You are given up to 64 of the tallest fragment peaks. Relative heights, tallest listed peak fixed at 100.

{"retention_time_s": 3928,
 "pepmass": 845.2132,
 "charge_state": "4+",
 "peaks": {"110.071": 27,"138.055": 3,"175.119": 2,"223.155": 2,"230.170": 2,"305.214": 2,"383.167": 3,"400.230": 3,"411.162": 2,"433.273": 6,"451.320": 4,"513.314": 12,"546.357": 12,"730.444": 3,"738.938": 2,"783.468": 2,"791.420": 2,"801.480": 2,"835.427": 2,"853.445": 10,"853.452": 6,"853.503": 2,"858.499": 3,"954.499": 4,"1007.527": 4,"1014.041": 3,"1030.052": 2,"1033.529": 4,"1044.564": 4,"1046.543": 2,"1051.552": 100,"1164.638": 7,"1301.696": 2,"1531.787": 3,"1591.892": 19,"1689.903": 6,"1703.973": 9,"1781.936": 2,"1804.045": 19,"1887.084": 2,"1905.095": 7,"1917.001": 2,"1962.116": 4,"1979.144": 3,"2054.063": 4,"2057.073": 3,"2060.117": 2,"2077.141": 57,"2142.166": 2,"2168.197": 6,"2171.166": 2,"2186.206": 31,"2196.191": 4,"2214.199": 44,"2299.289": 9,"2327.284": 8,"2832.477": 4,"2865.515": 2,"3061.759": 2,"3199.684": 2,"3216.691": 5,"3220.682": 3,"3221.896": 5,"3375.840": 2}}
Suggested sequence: [TMTpro]-QLPSAGADK[TMTpro]N[Deamidated]LVTGDHIPTPQDLPQR, probability 98%
Calculated mass: 3376.8236 Da; Error: +0.0 ppm; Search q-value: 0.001; Protein: Alpha-endosulfine (Ensa, P60841); Location: 81-106; Organism: Rattus norvegicus; Observed mass: 3376.824 Da; Residues whose order the peaks leave open: P3-S4, A7-D8, L11-V12, P20-D22, P24-Q25
Fragment ions:
110.071,imm H
175.119,y1
305.214,whole tag
400.230,y3
411.162,internal TGDH
433.273,b1
513.314,y4
546.357,b2
730.444,b4
738.938,b9^2+
783.468,b5-H2O
801.480,b5
853.452,y7
858.499,b6
954.499,y8
1044.564,b8
1051.552,y9
1164.638,y10
1301.696,y11
1591.892,b10
1804.045,b12
1887.084,b13-H2O
1905.095,b13
1962.116,b14
2060.117,b15-NH3
2077.141,b15
2186.206,a16
2196.191,b16-H2O
2214.199,b16
2299.289,a17
2327.284,b17
2832.477,y24
2865.515,b22

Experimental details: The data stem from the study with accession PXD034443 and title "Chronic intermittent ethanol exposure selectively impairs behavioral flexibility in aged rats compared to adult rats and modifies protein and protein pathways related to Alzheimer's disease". Species of origin: Rattus norvegicus. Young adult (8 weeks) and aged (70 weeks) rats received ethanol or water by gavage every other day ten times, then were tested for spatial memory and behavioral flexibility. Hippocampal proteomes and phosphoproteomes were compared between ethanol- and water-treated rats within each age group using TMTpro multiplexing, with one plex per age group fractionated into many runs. Conditions of this sample: material: hippocampus; time: aged (70 weeks old at start); tmt mix: ethanol gavage and water gavage rats; fraction: 23. Protease: trypsin. MS instrument: Q Exactive HF.